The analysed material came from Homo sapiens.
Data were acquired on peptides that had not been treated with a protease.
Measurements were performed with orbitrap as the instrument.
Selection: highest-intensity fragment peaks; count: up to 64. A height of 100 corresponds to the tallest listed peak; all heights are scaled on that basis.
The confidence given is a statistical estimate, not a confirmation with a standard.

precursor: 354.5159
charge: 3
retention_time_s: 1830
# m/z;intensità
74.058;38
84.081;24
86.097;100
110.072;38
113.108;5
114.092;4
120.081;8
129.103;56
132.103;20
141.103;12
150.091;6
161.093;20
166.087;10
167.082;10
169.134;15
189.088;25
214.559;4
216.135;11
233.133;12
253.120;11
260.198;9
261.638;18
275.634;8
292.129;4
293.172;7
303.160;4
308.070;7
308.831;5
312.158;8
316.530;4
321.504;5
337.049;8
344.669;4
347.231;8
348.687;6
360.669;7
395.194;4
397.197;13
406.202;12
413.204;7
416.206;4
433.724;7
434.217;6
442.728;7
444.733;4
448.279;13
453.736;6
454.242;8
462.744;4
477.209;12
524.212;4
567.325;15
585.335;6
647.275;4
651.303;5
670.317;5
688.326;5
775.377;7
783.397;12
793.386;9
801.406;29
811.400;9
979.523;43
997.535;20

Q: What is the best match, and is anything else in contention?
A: {"M[Oxidation]LSEHTSKL": "99%"}

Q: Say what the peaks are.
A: 132.103 is y1 | 260.198 is y2 | 347.231 is y3 | 448.279 is y4 | 585.335 is y5 | 293.172 is y5++ | 801.406 is y7 | 477.209 is b4 | 114.092 is y1-H2O | 567.325 is y5-H2O | 348.687 is y6-H2O++ | 783.397 is y7-H2O | 413.204 is b4-CH4SO | 233.133 is a2 | 454.242 is internal-HTSK | 84.081 is Imm-K-NH3 | 86.097 is Imm-L/I | 110.072 is Imm-H

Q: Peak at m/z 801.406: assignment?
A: m/z 801.406 represents y7, namely the last 7 residues (SEHTSKL), charge 1+.

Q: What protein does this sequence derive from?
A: Midasin (MDN1, Q9NU22), residues 583 to 591.